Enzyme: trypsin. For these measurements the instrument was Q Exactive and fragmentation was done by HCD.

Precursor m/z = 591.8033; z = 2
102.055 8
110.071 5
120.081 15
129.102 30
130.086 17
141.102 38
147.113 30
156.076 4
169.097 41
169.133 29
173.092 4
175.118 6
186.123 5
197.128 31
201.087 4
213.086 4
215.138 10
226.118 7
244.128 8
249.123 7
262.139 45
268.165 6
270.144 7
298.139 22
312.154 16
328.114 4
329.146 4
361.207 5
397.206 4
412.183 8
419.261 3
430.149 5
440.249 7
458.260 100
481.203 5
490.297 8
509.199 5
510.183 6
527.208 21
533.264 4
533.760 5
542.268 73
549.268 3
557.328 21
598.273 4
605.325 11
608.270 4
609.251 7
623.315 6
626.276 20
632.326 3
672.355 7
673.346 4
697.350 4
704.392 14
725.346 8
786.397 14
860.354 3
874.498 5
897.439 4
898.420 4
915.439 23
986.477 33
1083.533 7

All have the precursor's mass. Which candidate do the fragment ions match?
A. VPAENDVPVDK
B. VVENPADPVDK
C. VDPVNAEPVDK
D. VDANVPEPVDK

Answer: A

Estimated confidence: 0.99
Annotation: 102.06 (imm. E), 129.10 (y1-H2O), 130.09 (y1-NH3), 141.10 (int. PA-CO), 147.11 (y1), 169.10 (int. PA), 169.13 (a2), 173.09 (int. AE-CO), 197.13 (b2), 201.09 (int. AE), 244.13 (y2-H2O), 262.14 (y2), 268.17 (b3), 298.14 (int. PAE), 312.15 (int. DVP), 329.15 (int. NDV), 361.21 (y3), 397.21 (b4), 412.18 (int. PAEN), 440.25 (y4-H2O), 458.26 (y4), 527.21 (int. PAEND), 533.26 (y10-H2O^2+), 533.76 (y10-NH3^2+), 542.27 (y10^2+), 557.33 (y5), 608.27 (b6-H2O), 609.25 (b6-NH3), 626.28 (b6), 672.36 (y6), 697.35 (a7), 725.35 (b7), 786.40 (y7), 898.42 (y8-NH3), 915.44 (y8), 986.48 (y9), 1083.53 (y10)